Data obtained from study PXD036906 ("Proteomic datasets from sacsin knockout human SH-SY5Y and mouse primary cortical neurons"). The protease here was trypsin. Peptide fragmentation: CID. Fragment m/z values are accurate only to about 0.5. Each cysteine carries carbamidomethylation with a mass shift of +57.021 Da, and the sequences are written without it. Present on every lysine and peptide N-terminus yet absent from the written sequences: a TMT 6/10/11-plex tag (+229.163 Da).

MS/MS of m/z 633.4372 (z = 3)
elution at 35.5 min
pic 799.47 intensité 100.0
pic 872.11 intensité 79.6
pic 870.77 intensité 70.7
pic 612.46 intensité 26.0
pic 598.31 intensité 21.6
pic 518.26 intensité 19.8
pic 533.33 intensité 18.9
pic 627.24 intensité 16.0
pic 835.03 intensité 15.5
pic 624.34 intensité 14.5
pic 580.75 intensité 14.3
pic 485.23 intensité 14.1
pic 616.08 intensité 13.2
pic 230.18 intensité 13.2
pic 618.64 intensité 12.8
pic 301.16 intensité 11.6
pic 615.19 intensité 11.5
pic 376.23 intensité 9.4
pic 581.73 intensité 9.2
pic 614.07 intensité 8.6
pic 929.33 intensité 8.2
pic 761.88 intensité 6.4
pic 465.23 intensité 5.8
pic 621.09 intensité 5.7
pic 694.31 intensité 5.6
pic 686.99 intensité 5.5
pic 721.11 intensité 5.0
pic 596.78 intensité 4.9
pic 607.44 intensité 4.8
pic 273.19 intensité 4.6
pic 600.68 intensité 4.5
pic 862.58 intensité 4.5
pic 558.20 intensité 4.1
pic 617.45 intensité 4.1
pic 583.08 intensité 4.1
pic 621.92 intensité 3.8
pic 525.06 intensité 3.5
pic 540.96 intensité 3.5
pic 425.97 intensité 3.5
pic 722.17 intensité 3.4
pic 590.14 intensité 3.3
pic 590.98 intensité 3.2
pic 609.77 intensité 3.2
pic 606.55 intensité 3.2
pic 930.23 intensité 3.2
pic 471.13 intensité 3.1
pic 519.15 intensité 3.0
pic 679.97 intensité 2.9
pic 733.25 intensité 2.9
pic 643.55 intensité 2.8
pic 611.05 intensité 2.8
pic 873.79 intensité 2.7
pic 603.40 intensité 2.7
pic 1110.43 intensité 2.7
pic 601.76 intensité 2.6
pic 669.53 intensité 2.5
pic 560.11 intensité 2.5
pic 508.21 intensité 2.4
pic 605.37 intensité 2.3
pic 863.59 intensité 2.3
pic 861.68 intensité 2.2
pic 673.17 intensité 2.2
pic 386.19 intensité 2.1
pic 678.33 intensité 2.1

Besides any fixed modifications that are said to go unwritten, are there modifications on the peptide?
Negative.

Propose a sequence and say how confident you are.
APLTKPVKK - very strong

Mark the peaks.
799.47 is y8²⁺, 612.46 is b4, 485.23 is b5²⁺, 301.16 is b1, 376.23 is y1, 273.19 is a1

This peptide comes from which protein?
Cell cycle exit and neuronal differentiation protein 1 (Cend1, Q9JKC6), residues 34 to 42.

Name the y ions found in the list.
y1 and y8.

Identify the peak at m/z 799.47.
The signal at m/z 799.47 corresponds to y8²⁺, namely the last 8 residues (PLTKPVKK), charge 2+.